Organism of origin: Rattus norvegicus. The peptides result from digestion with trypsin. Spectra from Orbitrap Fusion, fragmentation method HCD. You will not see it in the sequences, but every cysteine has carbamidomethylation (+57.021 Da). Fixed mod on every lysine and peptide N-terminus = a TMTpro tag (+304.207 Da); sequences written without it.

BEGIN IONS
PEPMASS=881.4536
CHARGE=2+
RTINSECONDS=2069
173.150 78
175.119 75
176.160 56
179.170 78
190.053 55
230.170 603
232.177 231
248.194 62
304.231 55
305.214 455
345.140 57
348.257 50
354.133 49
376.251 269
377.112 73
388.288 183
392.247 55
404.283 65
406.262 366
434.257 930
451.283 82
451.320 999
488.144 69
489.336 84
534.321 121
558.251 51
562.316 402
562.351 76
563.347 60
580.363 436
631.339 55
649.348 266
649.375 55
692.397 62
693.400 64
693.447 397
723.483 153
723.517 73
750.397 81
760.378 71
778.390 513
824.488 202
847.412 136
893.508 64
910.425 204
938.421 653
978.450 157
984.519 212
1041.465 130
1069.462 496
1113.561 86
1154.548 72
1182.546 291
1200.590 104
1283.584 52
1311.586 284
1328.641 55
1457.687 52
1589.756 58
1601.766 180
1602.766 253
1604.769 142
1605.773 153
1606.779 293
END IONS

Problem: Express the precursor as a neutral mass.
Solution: It is 1760.893 Da, since (m/z − 1.00728) × 2 gives that value.

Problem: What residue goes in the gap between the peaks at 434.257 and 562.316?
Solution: The step is 128.059; glutamine (Q) has residue mass 128.059 and matches it.

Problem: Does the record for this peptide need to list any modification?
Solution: None.

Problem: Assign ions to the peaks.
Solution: y1 (451.320) | y2 (580.363) | y3 (693.447) | y4 (824.488) | y5 (984.519) | y6 (1113.561) | y7 (1200.590) | y8 (1328.641) | b1 (434.257) | b2 (562.316) | b3 (649.348) | b4 (778.390) | b5 (938.421) | b6 (1069.462) | b7 (1182.546) | b8 (1311.586) | y2-H2O (562.351) | b3-H2O (631.339) | b4-H2O (760.378) | a1 (406.262) | a2 (534.321) | a4 (750.397) | a5 (910.425) | a6 (1041.465) | a7 (1154.548) | QSE internal (345.140) | SEC internal (377.112) | cleaved tag (305.214)

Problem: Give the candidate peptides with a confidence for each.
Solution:
  EQSECMLEK - 99%